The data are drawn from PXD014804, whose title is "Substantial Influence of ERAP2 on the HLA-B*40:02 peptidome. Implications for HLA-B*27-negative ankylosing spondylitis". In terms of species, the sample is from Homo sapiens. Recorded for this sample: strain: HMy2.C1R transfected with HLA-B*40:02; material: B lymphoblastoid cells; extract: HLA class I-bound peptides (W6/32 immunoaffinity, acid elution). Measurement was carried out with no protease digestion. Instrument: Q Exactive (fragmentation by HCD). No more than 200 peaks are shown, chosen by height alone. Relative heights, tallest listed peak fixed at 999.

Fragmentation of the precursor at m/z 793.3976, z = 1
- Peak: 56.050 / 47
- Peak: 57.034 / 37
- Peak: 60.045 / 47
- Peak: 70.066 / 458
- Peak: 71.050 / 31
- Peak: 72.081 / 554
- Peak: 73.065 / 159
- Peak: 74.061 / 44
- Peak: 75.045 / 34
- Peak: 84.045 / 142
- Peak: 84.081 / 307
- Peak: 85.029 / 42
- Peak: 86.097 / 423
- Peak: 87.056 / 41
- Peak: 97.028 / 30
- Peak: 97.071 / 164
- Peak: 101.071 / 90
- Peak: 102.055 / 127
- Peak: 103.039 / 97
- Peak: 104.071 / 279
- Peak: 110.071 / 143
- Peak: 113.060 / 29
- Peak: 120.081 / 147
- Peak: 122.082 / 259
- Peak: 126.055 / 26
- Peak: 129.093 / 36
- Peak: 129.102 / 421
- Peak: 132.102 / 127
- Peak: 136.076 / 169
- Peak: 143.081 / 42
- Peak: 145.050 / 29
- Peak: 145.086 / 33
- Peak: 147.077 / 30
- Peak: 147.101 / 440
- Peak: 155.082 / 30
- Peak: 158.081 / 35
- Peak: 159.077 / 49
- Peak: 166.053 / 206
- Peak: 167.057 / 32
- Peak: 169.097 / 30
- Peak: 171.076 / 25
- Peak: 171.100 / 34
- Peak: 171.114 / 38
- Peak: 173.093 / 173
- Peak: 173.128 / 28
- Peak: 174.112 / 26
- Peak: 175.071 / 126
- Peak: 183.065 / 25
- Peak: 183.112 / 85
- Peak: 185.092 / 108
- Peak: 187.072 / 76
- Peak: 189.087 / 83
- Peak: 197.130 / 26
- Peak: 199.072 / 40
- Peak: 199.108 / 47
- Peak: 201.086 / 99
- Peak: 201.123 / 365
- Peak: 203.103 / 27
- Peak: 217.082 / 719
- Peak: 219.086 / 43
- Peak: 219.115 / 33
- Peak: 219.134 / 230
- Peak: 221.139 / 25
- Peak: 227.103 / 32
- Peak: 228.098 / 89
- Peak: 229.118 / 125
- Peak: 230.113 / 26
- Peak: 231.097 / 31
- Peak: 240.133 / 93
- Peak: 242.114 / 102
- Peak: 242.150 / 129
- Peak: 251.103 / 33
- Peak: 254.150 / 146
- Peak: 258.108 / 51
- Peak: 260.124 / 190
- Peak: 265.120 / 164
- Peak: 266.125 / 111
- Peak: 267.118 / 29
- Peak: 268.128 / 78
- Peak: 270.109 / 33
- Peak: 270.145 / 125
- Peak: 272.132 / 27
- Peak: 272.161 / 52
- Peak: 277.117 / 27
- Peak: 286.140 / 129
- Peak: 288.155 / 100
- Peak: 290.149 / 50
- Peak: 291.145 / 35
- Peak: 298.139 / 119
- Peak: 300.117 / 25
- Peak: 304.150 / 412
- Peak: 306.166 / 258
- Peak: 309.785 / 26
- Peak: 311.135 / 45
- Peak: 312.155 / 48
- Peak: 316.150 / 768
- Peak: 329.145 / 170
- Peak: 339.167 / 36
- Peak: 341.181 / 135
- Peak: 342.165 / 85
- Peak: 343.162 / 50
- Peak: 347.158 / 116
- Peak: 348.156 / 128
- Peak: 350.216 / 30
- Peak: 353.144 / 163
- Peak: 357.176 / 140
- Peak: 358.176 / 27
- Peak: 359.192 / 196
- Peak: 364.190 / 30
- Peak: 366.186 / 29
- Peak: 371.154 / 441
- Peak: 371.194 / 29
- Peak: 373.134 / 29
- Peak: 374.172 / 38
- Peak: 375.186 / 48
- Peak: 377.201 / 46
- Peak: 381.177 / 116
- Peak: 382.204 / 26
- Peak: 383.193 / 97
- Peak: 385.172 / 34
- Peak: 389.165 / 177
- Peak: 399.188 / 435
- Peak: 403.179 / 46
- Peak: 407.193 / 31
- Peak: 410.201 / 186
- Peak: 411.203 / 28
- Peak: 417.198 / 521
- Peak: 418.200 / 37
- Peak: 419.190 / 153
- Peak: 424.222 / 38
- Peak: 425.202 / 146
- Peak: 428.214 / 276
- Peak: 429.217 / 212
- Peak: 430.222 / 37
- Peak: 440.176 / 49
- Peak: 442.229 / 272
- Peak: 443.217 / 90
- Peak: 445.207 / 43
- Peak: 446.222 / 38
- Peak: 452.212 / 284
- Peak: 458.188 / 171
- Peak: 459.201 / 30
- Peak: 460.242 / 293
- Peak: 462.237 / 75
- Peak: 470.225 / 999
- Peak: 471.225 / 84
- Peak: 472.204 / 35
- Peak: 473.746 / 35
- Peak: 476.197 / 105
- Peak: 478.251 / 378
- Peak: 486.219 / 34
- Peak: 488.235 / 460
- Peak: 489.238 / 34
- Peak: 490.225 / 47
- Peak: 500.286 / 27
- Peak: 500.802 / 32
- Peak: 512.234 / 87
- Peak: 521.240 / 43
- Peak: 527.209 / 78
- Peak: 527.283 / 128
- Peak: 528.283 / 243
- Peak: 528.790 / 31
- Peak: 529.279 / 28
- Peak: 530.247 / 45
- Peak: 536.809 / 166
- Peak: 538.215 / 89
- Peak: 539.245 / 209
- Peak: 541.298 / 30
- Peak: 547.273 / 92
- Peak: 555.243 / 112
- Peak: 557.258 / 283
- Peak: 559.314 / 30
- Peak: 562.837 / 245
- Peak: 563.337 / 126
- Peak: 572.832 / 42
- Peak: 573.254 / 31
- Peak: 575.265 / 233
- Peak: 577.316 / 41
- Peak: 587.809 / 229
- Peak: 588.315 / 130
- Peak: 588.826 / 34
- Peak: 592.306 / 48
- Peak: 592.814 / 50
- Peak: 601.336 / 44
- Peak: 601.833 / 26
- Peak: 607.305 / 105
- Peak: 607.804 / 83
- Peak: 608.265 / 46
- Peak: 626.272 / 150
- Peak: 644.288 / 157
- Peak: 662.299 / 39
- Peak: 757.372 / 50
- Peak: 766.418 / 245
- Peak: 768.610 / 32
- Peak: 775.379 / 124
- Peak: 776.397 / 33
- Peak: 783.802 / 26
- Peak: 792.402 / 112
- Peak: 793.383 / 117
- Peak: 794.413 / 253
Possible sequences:
1. SEVTASSL (85%)
2. SEVTASIS (10%)
Another sequence also explains some of the peaks.
Modified residues: none; Elemental formula: C32H56N8O15; Monoisotopic mass: 792.3865 Da; Error: +4.8 ppm; Intensity explained: 37%; Bonds covered: 6 of 7; Measured neutral mass: 792.390 Da; Order not shown by the fragments: S1-E2
Fragment ions (first sequence):
470.23	b5-H2O
316.15	b3
217.08	b2
72.08	imm(V)
417.20	b4
488.24	b5
399.19	b4-H2O
86.10	imm(L/I)
478.25	y5
201.12	y2-H2O
460.24	y5-H2O
557.26	b6-H2O
306.17	y3
575.27	b6
219.13	y2
359.19	y4-H2O
260.12	internal TAS
644.29	b7-H2O
254.15	internal VTA-H2O
84.05	imm(E-H2O)
132.10	y1
102.06	imm(E)
775.38	parent-H2O
347.16	internal TASS
242.11	internal TAS-H2O
288.16	a3
547.27	a6
471.23	b5-H2O+i
189.09	a2
272.16	internal VTA
60.05	a1
377.20	y4
74.06	imm(T)
577.32	y6
662.30	b7
418.20	b4+i
489.24	b5+i
559.31	y6-H2O